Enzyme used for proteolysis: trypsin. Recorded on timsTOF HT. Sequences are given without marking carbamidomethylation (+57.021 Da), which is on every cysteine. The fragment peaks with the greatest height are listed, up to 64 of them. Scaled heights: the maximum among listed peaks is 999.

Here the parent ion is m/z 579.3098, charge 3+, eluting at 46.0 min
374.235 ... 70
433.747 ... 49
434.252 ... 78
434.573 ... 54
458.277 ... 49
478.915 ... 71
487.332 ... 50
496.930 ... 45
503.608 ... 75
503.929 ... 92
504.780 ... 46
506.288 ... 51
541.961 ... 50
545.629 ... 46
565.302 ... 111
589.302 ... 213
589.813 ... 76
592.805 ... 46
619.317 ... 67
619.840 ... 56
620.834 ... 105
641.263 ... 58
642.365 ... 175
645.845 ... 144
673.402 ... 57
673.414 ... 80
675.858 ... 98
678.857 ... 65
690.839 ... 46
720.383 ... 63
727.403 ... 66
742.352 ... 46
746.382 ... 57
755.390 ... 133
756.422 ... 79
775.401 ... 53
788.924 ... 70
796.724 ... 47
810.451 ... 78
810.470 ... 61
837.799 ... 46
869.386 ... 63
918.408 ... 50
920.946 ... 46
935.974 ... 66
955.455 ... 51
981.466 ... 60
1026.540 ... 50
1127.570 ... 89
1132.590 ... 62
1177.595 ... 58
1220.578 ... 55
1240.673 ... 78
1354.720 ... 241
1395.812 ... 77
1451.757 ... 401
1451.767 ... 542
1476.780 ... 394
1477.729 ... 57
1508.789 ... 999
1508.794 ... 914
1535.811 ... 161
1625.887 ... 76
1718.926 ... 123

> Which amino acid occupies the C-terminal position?
K, lysine.

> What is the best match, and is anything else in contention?
GGIGPNLTDTHWINIK
How sure: high, 99%

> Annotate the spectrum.
374.235 (y3); 487.332 (y4); 673.402 (y5); 810.470 (y6); 1026.540 (y8); 1127.570 (y9); 1240.673 (y10); 620.834 (y10(2+)); 1354.720 (y11); 1451.767 (y12); 1508.789 (y13); 746.382 (y13-NH3(2+))